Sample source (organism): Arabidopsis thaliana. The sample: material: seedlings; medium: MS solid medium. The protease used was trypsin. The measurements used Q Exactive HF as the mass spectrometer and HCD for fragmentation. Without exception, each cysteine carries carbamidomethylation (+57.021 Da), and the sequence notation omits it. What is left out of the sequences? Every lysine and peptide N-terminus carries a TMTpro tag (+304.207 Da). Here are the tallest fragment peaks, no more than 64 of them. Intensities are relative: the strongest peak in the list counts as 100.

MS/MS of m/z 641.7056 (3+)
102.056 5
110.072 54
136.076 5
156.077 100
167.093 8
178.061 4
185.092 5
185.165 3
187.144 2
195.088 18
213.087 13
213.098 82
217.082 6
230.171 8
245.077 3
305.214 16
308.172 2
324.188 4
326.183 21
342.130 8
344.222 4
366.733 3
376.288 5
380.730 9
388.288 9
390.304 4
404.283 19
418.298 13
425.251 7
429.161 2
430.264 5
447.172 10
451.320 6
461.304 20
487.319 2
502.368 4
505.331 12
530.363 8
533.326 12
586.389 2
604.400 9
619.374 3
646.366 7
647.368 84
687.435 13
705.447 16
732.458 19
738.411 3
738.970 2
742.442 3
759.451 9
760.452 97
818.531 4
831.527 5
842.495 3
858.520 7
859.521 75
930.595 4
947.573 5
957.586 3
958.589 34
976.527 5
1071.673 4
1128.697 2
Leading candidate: ISVTLEPKPDES (probable, 90%)
Mods: only the fixed ones; Molecular formula: C73[13C]14H145N15[15N]4O28; Theoretical neutral mass: 1922.0858 Da; Error: +4.8 ppm; Explained intensity: 13%
Peak annotations:
m/z 447.17: y4
m/z 976.53: y6
m/z 418.30: b1
m/z 505.33: b2
m/z 604.40: b3
m/z 705.45: b4
m/z 818.53: b5
m/z 947.57: b6
m/z 738.97: b8^2
m/z 217.08: y2-H2O
m/z 429.16: y4-H2O
m/z 487.32: b2-H2O
m/z 586.39: b3-H2O
m/z 687.44: b4-H2O
m/z 390.30: a1
m/z 102.06: E immonium
m/z 305.21: tag ion